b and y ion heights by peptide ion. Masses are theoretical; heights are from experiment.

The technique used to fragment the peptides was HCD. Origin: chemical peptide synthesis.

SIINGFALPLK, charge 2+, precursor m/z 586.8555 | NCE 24
147.113 = 6 y1
201.123 = 78 b2
260.197 = 2 y2
314.207 = 23 b3
357.250 = 54 y3
428.250 = 8 b4
430.255 = 2 y8(2+)
470.334 = 14 y4
485.272 = 4 b5
486.797 = 47 y9(2+)
541.371 = 19 y5
543.340 = 2 y10(2+)
632.340 = 2 b6
688.439 = 13 y6
703.377 = 5 b7
745.461 = 50 y7
816.461 = 7 b8
859.504 = 100 y8
913.514 = 1 b9
972.588 = 95 y9
1026.598 = 2 b10

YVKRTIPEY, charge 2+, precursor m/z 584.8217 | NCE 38
182.081 = 50 y1
263.139 = 12 b2
311.124 = 13 y2
324.695 = 2 b5(2+)
381.237 = 5 b6(2+)
408.177 = 78 y3
429.763 = 9 b7(2+)
453.756 = 3 y7(2+)
494.285 = 9 b8(2+)
503.290 = 6 y8(2+)
521.261 = 2 y4
547.335 = 32 b4
648.383 = 79 b5
761.467 = 96 b6
778.409 = 21 y6
858.520 = 3 b7
906.504 = 100 y7
987.562 = 45 b8
1005.573 = 32 y8

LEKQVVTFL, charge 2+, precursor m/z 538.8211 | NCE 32
132.102 = 46 y1
243.134 = 17 b2
279.170 = 100 y2
380.218 = 10 y3
399.740 = 8 b7(2+)
473.274 = 6 b8(2+)
499.287 = 21 b4
598.356 = 42 b5
697.424 = 31 b6
798.472 = 42 b7
834.508 = 20 y7
945.540 = 11 b8